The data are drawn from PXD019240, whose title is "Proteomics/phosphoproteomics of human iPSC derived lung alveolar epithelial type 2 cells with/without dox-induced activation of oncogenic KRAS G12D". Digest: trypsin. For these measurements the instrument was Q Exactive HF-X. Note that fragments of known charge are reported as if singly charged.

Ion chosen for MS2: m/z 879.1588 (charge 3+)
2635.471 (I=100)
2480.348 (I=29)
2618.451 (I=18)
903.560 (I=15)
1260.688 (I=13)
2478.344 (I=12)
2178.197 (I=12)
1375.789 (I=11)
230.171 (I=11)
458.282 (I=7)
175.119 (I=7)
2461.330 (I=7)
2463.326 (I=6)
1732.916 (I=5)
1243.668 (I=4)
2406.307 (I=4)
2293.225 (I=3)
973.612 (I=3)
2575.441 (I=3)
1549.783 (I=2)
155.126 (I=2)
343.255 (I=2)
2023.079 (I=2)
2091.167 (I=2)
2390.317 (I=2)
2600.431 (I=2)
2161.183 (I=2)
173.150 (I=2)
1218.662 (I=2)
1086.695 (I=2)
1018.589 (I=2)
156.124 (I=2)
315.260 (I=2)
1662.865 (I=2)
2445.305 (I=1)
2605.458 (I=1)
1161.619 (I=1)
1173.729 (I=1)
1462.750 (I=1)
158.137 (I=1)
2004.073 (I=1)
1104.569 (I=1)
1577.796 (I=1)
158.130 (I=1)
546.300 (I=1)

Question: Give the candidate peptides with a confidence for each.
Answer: [TMT6plex]-LDSAK[TMT6plex]LSSDQNDK[TMT6plex]AASAAR 99%

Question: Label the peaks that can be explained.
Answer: y1 (175.12); cleaved tag (230.17); a1 (315.26); b1 (343.26); b2 (458.28); y6 (546.30); y7 (903.56); b5 (973.61); y8 (1018.59); b6 (1086.70); b7 (1173.73); y10-NH3 (1243.67); y10 (1260.69); b9 (1375.79); y12 (1462.75); y13 (1549.78); y14 (1662.87); b12 (1732.92); y16 (2091.17); y17 (2178.20); y18 (2293.23); b17 (2390.32); parent (2635.47)